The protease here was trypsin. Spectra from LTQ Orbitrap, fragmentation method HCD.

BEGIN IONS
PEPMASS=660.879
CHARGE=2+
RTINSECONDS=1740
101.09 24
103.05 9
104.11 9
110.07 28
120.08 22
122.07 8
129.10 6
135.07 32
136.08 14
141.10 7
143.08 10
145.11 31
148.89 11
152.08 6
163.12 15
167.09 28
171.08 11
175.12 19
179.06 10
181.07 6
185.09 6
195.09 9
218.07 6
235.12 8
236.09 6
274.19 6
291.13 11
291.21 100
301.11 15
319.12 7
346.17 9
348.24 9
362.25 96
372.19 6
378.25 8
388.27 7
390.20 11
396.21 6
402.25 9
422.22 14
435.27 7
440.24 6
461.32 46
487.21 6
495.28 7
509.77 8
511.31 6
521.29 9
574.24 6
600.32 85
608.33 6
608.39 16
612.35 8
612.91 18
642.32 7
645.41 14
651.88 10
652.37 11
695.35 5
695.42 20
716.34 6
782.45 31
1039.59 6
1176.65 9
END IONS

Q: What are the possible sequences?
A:
1) [iTRAQ4plex]-HGTVSSFVAK[iTRAQ4plex]: 99%

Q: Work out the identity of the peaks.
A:
immonium H	110.07
immonium F	120.08
tag ion	145.11
y1-17	274.19
y1	291.21
y2	362.25
b3-18	422.22
b3	440.24
y3	461.32
b4-18	521.29
b5-18	608.33
y4	608.39
parent-18(2+)	651.88
b6-18	695.35
y5	695.42
y6	782.45
y9	1039.59